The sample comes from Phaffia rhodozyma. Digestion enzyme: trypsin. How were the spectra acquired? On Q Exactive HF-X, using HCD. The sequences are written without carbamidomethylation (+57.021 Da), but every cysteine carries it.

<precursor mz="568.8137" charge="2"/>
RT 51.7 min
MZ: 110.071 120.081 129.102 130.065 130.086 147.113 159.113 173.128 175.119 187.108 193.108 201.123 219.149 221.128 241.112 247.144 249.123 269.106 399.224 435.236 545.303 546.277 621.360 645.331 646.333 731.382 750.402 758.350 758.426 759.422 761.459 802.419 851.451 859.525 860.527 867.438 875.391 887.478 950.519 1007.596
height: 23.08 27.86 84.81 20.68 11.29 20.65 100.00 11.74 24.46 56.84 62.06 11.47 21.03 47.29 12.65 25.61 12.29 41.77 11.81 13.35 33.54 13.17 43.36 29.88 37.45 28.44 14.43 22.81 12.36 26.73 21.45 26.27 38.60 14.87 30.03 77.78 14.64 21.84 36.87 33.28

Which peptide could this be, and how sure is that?
- SVVTEPYTIK, probability 99%

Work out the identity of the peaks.
y1-H2O+ at 129.102, y1-NH3+ at 130.086, y1+ at 147.113, a2+ at 159.113, b2+ at 187.108, y5+ at 621.360, y6+ at 750.402, y7+ at 851.451, y8+ at 950.519

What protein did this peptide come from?
type I protein arginine methyltransferase (A0A0F7SIC6), residues 217 to 226.

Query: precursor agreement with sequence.
The mass error is +0.3 ppm, as the calculated m/z is 568.8135.